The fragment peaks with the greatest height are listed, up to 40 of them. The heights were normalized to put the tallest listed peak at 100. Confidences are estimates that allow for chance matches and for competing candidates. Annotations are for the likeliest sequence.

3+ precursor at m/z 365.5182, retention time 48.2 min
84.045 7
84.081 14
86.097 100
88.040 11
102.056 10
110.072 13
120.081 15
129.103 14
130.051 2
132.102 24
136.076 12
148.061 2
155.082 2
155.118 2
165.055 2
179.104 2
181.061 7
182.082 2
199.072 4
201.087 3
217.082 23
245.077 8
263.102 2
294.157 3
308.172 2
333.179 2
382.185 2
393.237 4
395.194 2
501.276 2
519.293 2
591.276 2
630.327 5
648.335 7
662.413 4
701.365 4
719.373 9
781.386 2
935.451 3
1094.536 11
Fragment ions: y1 at 132.10 | b2 at 245.08 | b5 at 648.34 | b6^2 at 382.19 | b5-H2O at 630.33 | a1 at 88.04 | a2 at 217.08 | p at 1094.54 | internal EA at 201.09 | internal FD at 263.10 | internal KKFD at 519.29 | E-H2O immonium at 84.05 | K-NH3 immonium at 84.08 | L/I immonium at 86.10 | E immonium at 102.06 | F immonium at 120.08
Proposed sequence: DEKKFDEAL [0.99]
Precursor error: +3.3 ppm; Intensity explained: 71%; Protein match: ATP-dependent 6-phosphofructokinase, muscle type (PFKM, P08237); Residues: 363-371; Protein's organism: Homo sapiens; Residues the ladder does not order: D1-E2, K3-F5, E7-A8

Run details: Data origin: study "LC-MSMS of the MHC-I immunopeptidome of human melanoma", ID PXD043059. The sample analysed here came from Homo sapiens. Sample details: extract: MHC class I immunoprecipitated peptides. No digest: the peptides were measured without adding a protease. For these measurements the instrument was orbitrap.